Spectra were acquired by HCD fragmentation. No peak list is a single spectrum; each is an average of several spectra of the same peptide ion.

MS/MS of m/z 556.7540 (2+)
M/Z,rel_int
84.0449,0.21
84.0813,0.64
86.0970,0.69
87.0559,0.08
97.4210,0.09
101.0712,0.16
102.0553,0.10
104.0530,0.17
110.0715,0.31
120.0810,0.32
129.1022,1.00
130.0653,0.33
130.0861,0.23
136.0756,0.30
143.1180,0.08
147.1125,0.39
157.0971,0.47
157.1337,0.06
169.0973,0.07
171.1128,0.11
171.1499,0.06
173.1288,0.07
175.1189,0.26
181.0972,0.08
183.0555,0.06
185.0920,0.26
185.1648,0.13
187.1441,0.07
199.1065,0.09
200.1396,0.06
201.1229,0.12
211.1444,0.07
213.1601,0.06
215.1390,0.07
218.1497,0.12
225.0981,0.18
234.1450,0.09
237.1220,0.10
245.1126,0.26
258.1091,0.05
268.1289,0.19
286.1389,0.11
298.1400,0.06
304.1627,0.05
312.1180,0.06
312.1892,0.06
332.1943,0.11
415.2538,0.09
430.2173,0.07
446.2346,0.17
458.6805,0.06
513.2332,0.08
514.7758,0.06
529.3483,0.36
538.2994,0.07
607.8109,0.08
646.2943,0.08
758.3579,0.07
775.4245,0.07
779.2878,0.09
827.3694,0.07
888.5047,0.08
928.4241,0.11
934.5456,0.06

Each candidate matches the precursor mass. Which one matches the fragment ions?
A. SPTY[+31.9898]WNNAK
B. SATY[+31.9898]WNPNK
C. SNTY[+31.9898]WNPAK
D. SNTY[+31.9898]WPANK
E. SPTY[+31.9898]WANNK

Candidate A. b and y ions matched in the spectrum: 9 for A, 2 for B, 3 for C, 3 for D and 7 for E.

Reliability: 99%
Peak assignments:
- imm. K-NH3, 84.08
- imm. N, 87.06
- y1-H2O, 129.10
- y1-NH3, 130.09
- imm. Y, 136.08
- y1, 147.11
- a2, 157.10
- b2, 185.09
- y2-H2O, 200.14
- y2-NH3, 201.12
- y2, 218.15
- b3-H2O, 268.13
- b3, 286.14
- y3, 332.19
- y4, 446.23
- y8^2, 513.23
- y6, 827.37
- y7, 928.42